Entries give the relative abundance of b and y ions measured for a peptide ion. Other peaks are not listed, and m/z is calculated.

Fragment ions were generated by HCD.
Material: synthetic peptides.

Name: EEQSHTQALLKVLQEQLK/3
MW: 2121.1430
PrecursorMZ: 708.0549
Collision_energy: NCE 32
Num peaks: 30
147.113 15 y1
259.092 7 b2
260.197 11 y2
388.255 3 y3
456.196 7 b8²⁺
493.306 12 y8²⁺
512.738 3 b9²⁺
517.298 11 y4
549.848 7 y9²⁺
606.390 1 y10²⁺
645.357 17 y5
682.862 8 b12²⁺
705.938 3 y12²⁺
739.404 3 b13²⁺
756.461 10 y13²⁺
758.441 36 y6
803.433 3 b14²⁺
824.991 12 y14²⁺
840.348 3 b7
857.509 42 y7
867.955 3 b15²⁺
868.507 19 y15²⁺
911.385 15 b8
931.984 3 b16²⁺
985.604 19 y8
988.526 100 b17²⁺
1024.469 18 b9
1098.688 6 y9
1137.553 15 b10
1282.809 1 y11

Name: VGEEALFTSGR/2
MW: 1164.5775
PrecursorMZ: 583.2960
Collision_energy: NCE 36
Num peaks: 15
157.097 26 b2
175.119 9 y1
232.140 5 y2
286.140 16 b3
319.172 14 y3
415.182 4 b4
420.220 40 y4
486.219 3 b5
567.289 100 y5
599.304 2 b6
680.373 72 y6
751.410 72 y7
880.452 43 y8
1009.495 11 y9
1066.516 53 y10

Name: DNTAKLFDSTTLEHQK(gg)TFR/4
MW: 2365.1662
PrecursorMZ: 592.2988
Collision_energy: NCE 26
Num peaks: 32
175.119 3 y1
230.077 27 b2
322.187 3 y2
331.125 6 b3
395.708 3 b7²⁺
402.162 3 b4
425.226 7 y9³⁺
458.909 3 y10³⁺
465.749 9 y6²⁺
487.920 4 y11³⁺
525.255 2 b14³⁺
526.262 3 y12³⁺
530.257 20 b5
547.262 3 b10²⁺
575.285 7 y13³⁺
586.812 39 y8²⁺
637.336 86 y9²⁺
643.341 12 b6
655.678 15 y15³⁺
679.357 36 y16³⁺
682.336 3 b17³⁺
687.860 36 y10²⁺
713.039 100 y17³⁺
731.376 53 y11²⁺
751.054 4 y18³⁺
788.889 36 y12²⁺
790.409 8 b7
793.432 5 y5
862.424 12 y13²⁺
905.436 10 b8
918.966 10 y14²⁺
992.468 3 b9

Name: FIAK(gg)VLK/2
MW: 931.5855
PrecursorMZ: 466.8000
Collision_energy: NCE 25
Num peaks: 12
147.113 7 y1
260.197 4 y2
261.160 21 b2
332.197 3 b3
336.724 1 y5²⁺
359.265 3 y3
393.266 3 y6²⁺
574.335 1 b4
601.403 9 y4
672.440 100 y5
785.524 9 y6
786.487 7 b6

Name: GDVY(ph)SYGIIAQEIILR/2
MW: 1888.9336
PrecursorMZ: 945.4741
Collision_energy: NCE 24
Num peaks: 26
175.119 12 y1
272.124 8 b3
288.203 14 y2
401.287 18 y3
514.371 9 y4
515.154 24 b4
602.186 8 b5
643.414 14 y5
765.249 15 b6
771.472 24 y6
809.916 6 y13²⁺
822.271 11 b7
842.509 74 y7
859.450 4 y14²⁺
935.355 32 b8
955.594 100 y8
1048.439 20 b9
1068.678 19 y9
1119.476 8 b10
1125.699 76 y10
1247.534 3 b11
1288.762 28 y11
1375.794 30 y12
1489.661 3 b13
1602.745 2 b14
1715.829 1 b15

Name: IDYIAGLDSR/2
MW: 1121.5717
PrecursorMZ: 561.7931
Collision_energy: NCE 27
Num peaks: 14
229.118 22 b2
262.151 15 y2
377.178 5 y3
392.182 46 b3
447.738 4 y8²⁺
490.262 4 y4
505.266 6 b4
547.283 51 y5
576.303 3 b5
618.321 100 y6
633.324 2 b6
731.405 28 y7
894.468 26 y8
1009.495 16 y9

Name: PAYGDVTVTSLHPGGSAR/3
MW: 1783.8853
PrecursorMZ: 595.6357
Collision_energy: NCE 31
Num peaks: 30
169.097 45 b2
175.119 6 y1
272.646 7 y6²⁺
332.160 9 b3
341.175 6 y7²⁺
389.182 3 b4
390.210 1 y4
441.233 3 y9²⁺
447.231 7 y5
491.757 9 y10²⁺
504.209 8 b5
541.291 7 y11²⁺
544.284 100 y6
591.815 19 y12²⁺
603.277 3 b6
621.312 4 b12²⁺
641.349 9 y13²⁺
681.343 26 y7
698.863 6 y14²⁺
704.325 4 b7
727.373 18 y15²⁺
794.427 7 y8
803.393 2 b8
808.905 24 y16²⁺
844.424 13 y17²⁺
881.459 13 y9
982.506 25 y10
991.473 2 b10
1081.575 8 y11
1182.623 9 y12

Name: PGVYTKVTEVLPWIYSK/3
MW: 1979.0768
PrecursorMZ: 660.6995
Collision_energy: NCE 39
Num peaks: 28
147.113 17 y1
155.081 57 b2
199.108 3 y3²⁺
234.145 40 y2
254.150 41 b3
373.216 3 b7²⁺
397.208 100 y3
417.213 14 b4
423.740 2 b8²⁺
488.261 4 b9²⁺
510.292 33 y4
518.261 10 b5
537.795 2 b10²⁺
594.337 3 b11²⁺
646.356 13 b6
696.372 17 y5
745.424 8 b7
793.424 61 y6
846.472 3 b8
906.508 11 y7
975.515 8 b9
1005.577 3 y8
1074.583 7 b10
1134.619 1 y9
1187.667 4 b11
1235.667 4 y10
1334.735 2 y11
1470.799 1 b13

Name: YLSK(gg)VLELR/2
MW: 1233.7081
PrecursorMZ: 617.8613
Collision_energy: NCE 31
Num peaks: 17
175.119 8 y1
277.155 17 b2
288.203 20 y2
364.187 3 b3
417.246 16 y3
436.272 4 y6²⁺
479.788 21 y7²⁺
530.330 28 y4
536.330 9 y8²⁺
606.325 2 b4
629.398 44 y5
705.393 4 b5
818.477 2 b6
871.536 17 y6
947.520 2 b7
958.568 100 y7
1071.652 7 y8

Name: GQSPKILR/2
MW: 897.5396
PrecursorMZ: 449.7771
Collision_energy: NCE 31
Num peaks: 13
175.119 20 y1
186.087 51 b2
265.195 5 y4²⁺
273.119 17 b3
288.203 10 y2
313.721 41 y5²⁺
357.237 46 y6²⁺
401.287 23 y3
421.266 1 y7²⁺
529.382 19 y4
611.351 2 b6
626.435 100 y5
713.467 72 y6

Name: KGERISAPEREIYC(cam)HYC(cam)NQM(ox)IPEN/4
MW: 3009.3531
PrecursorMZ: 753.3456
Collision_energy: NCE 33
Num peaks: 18
133.061 25 y1
262.103 8 y2
359.156 100 y3
472.240 2 y4
562.812 4 b10²⁺
609.637 8 b15³⁺
627.333 6 b11²⁺
663.992 5 b16³⁺
683.875 6 b12²⁺
717.335 19 b17³⁺
755.349 29 b18³⁺
765.407 7 b13²⁺
798.036 32 b19³⁺
845.422 8 b14²⁺
847.372 27 y20³⁺
913.952 28 b15²⁺
995.484 17 b16²⁺
1132.520 8 b18²⁺

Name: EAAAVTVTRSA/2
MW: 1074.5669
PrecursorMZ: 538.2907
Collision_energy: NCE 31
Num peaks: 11
201.087 17 b2
272.124 20 b3
343.161 13 b4
367.214 1 y7²⁺
434.236 7 y4
442.230 4 b5
634.352 100 y6
733.420 62 y7
804.457 36 y8
875.495 28 y9
946.532 2 y10